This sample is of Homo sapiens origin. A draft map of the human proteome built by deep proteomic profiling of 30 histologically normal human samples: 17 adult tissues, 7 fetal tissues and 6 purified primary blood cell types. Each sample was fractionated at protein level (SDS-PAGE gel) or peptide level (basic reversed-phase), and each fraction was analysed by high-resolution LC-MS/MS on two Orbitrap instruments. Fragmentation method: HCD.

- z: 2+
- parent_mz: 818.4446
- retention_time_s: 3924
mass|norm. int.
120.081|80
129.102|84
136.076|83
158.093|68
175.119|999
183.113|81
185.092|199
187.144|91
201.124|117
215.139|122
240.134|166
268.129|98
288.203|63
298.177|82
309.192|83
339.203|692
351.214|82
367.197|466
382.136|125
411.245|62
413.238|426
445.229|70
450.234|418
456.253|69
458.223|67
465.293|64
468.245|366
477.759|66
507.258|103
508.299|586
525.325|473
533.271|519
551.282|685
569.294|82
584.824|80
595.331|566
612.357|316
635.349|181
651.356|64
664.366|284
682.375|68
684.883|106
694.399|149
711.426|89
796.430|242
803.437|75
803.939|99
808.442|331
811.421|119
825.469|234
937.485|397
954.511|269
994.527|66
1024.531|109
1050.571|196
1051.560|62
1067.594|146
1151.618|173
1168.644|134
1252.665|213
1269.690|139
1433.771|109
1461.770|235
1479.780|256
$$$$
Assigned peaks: 158.093 y1-17 | 175.119 y1 | 183.113 int(VT-18) | 185.092 int(SP) | 187.144 int(TL-28) | 201.124 int(VT) | 215.139 int(TL) | 240.134 a3 | 268.129 b3 | 339.203 a4 | 351.214 int(PPR) | 367.197 b4 | 411.245 y3-17 | 413.238 y7^2+ | 445.229 int(TTLE) | 450.234 b5-18 | 458.223 int(TLEN) | 468.245 b5 | 477.759 y8^2+ | 508.299 y4-17 | 525.325 y4 | 551.282 b6-18 | 569.294 b6 | 584.824 y10^2+ | 595.331 y5-17 | 612.357 y5 | 635.349 y11^2+ | 664.366 b7-18 | 682.375 b7 | 684.883 y12^2+ | 694.399 y6-17 | 711.426 y6 | 808.442 y7-17 | 811.421 b8 | 825.469 y7 | 937.485 y8-17 | 954.511 y8 | 1024.531 b10 | 1050.571 y9-17 | 1067.594 y9 | 1151.618 y10-17 | 1168.644 y10 | 1252.665 y11-17 | 1269.690 y11 | 1433.771 a14 | 1461.770 b14
Peptide candidates:
- (pyro)-QGVVTTLENVSPPRR 0.99
Modifications: cyclisation to pyroglutamate on the N-terminus
Elemental formula: C70H118N22O23
Calculated monoisotopic mass: 1634.8740 Da
Intensity explained: 83%
Bond coverage: 10 of 14
From protein: Fibronectin (FN1, P02751)
Position in protein: 1896-1910
Order not shown by the fragments: Q1-V3, P12-R14